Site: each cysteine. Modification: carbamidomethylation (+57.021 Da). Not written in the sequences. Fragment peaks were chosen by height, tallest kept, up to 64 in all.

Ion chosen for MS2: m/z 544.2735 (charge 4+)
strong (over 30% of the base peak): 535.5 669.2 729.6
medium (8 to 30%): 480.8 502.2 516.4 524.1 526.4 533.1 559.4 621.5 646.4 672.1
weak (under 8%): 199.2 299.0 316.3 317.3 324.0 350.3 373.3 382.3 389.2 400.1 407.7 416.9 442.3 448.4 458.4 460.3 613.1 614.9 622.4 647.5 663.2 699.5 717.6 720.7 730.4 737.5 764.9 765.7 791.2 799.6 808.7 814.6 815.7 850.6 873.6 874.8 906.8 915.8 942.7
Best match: RVEAVGHETFDTDASVDVVK
Match confidence: 0.90
Chemical formula: C93H148N26O34; Calculated mass: 2173.0651 Da; Mass error: -0.1 ppm; Backbone bonds with an ion: 6 of 19; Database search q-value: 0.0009; Source protein: Uncharacterized protein (NWMN_0347, A0A0H3K6W6); Residues: 172-191; Species: Staphylococcus aureus; Neutral mass: 2173.065 Da
Fragment assignments: b13++ at 729.6 | b11++ at 621.5 | y6+ at 646.4 | b12++ at 672.1 | y5+ at 559.4 | b14++ at 764.9 | y7+ at 717.6 | y6+ isotope at 647.5 | y8-H2O+ at 814.6 | y7-H2O+ at 699.5 | y4+ at 460.3 | y8++ at 416.9 | y4-H2O+ at 442.3 | b15-H2O++ at 799.6 | y8-H2O+ isotope at 815.7

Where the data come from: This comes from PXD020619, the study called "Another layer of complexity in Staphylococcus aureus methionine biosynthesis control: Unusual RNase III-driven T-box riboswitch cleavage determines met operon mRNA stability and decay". Derived from Staphylococcus aureus subsp. aureus str. Newman. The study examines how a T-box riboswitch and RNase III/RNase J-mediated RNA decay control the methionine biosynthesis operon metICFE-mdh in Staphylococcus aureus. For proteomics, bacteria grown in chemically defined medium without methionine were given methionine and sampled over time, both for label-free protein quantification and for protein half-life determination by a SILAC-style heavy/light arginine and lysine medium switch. Experimental condition: strain: Newman; material: cells; medium: chemically defined medium without methionine; treatment: methionine addition after methionine deprivation; dose: 10 mM methionine. Proteins were cut into peptides with trypsin. Low-resolution MS/MS; allow 0.5 m/z on fragment masses.